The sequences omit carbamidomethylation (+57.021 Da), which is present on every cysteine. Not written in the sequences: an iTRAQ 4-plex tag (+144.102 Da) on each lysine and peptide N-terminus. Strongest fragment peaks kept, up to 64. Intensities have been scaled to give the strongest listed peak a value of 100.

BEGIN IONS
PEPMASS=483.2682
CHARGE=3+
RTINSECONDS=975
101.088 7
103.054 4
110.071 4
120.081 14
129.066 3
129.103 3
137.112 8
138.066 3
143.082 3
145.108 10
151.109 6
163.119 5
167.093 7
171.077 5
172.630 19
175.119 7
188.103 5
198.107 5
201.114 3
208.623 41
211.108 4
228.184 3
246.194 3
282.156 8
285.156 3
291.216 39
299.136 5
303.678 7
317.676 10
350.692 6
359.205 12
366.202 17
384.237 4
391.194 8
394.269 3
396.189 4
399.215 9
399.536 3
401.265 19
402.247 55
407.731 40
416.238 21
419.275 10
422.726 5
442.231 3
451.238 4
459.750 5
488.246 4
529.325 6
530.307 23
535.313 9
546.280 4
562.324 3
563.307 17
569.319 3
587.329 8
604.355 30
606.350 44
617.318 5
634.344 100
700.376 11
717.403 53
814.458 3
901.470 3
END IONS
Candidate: RDFAPP(ox)GQQK [probable]
Modified residues: oxidation on P6; Calculated mass: 1446.7823 Da; Precursor error: +0.3 ppm; Backbone bonds with an ion: 9 of 9; Protein's organism: Homo sapiens; Precursor neutral mass: 1446.783 Da
Matched peaks:
634.344,b4
402.247,y2-NH3
717.403,y5
606.350,a4
208.623,b2²⁺
407.731,y6²⁺
291.216,y1
604.355,y4
530.307,y3-NH3
416.238,b2
401.265,y2-H2O
563.307,b3
366.202,b5²⁺
120.081,Imm-F
359.205,y5²⁺
700.376,y5-NH3
317.676,b4²⁺
145.108,intact tag
419.275,y2
399.215,b2-NH3
535.313,a3
587.329,y4-NH3
282.156,b3²⁺
350.692,y5-NH3²⁺
529.325,y3-H2O
151.109,b1²⁺
299.136,int P(ox)GQ
422.726,b6²⁺
171.077,int P(ox)G
617.318,b4-NH3
546.280,b3-NH3
451.238,b7²⁺
211.108,int PP(ox)
396.189,int PP(ox)GQ
143.082,int P(ox)G-CO
901.470,b7
442.231,b7-H2O²⁺
814.458,y6

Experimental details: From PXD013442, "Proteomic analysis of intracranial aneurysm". Species sampled: Homo sapiens. The sample: material: brain vessel tissue; groups in itraq mix: control and three intracranial aneurysm subgroups (pooled). Peptides were produced with trypsin as the protease. The spectra come from LTQ Orbitrap, and fragmentation was by HCD.